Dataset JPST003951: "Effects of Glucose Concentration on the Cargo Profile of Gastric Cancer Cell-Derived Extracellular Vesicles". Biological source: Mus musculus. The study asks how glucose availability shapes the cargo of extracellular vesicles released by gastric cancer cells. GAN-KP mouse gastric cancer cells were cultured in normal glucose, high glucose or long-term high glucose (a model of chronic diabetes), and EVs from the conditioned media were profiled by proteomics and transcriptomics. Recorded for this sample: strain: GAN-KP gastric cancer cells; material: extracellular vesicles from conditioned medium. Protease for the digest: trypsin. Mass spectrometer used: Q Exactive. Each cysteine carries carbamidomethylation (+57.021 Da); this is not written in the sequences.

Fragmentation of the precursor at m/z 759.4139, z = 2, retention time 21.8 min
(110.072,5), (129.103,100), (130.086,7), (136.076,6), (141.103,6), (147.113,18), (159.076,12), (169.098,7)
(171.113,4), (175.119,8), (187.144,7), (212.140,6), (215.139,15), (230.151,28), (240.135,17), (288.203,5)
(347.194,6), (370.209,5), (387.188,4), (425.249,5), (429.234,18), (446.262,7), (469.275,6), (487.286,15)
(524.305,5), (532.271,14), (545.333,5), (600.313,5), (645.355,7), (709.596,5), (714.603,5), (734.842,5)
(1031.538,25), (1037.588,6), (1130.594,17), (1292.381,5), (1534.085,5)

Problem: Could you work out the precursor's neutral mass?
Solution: Mass (neutral) 1516.813 Da, computed as (m/z − 1.00728) × 2.

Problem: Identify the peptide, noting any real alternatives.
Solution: SATKVTADVINAAEK
Match probability: 99%

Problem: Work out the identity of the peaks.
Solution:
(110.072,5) ?, (129.103,100) y1-H2O, (130.086,7) y1-NH3, (136.076,6) ?, (141.103,6) ?, (147.113,18) y1, (159.076,12) b2, (169.098,7) ?
(171.113,4) ?, (175.119,8) ?, (187.144,7) ?, (212.140,6) ?, (215.139,15) ?, (230.151,28) ?, (240.135,17) ?, (288.203,5) ?
(347.194,6) y3, (370.209,5) b4-H2O, (387.188,4) int. VTAD, (425.249,5) ?, (429.234,18) ?, (446.262,7) ?, (469.275,6) b5-H2O, (487.286,15) b5
(524.305,5) ?, (532.271,14) y5, (545.333,5) ?, (600.313,5) ?, (645.355,7) y6, (709.596,5) ?, (714.603,5) ?, (734.842,5) ?
(1031.538,25) y10, (1037.588,6) ?, (1130.594,17) y11, (1292.381,5) ?, (1534.085,5) ?

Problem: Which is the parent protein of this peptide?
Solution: D-3-phosphoglycerate dehydrogenase (Phgdh, Q61753), residues 55 to 69.

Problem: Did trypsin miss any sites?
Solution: The number of missed sites is 1: after K4.

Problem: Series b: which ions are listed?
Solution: b2 and b5.